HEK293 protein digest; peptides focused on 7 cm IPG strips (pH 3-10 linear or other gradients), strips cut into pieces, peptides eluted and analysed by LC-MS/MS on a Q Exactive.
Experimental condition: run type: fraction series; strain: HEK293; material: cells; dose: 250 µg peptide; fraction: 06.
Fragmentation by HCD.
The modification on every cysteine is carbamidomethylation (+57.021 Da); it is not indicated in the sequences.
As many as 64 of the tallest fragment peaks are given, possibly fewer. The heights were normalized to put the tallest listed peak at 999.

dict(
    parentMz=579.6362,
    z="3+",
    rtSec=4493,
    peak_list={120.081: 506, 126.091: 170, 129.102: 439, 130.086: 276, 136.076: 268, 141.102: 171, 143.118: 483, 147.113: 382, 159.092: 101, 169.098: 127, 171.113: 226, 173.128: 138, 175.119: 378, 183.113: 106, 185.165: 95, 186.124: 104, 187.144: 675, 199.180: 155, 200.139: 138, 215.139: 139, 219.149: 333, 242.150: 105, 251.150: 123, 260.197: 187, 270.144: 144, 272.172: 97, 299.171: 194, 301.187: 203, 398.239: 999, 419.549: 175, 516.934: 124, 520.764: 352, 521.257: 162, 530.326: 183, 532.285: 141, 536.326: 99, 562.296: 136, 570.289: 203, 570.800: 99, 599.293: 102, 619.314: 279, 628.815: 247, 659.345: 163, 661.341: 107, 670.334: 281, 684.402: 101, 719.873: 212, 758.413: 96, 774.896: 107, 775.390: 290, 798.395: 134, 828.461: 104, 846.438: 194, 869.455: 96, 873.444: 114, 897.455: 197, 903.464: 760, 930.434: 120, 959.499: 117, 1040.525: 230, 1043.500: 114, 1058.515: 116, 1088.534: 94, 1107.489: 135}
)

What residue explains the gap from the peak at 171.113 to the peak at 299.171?
That is a gap of 128.058, so it matches glutamine (Q) (residue mass 128.059).

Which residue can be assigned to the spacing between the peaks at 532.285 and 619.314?
Peak-to-peak difference 87.029; matches serine (S), residue mass 87.032.

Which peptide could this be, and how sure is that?
GLQVGELHGNLSQTQR
Confidence: 99%

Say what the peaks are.
a2 = 143.118 | b2 = 171.113 | y1 = 175.119 | b3 = 299.171 | b4 = 398.239 | y9²⁺ = 520.764 | y4 = 532.285 | y5 = 619.314 | y12²⁺ = 670.334 | y13²⁺ = 719.873 | y14-H2O²⁺ = 774.896 | y14-NH3²⁺ = 775.390 | y7 = 846.438 | y8 = 903.464 | y9 = 1040.525

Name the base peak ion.
m/z 398.239 is b4: the first 4 residues (GLQV), charge 1+.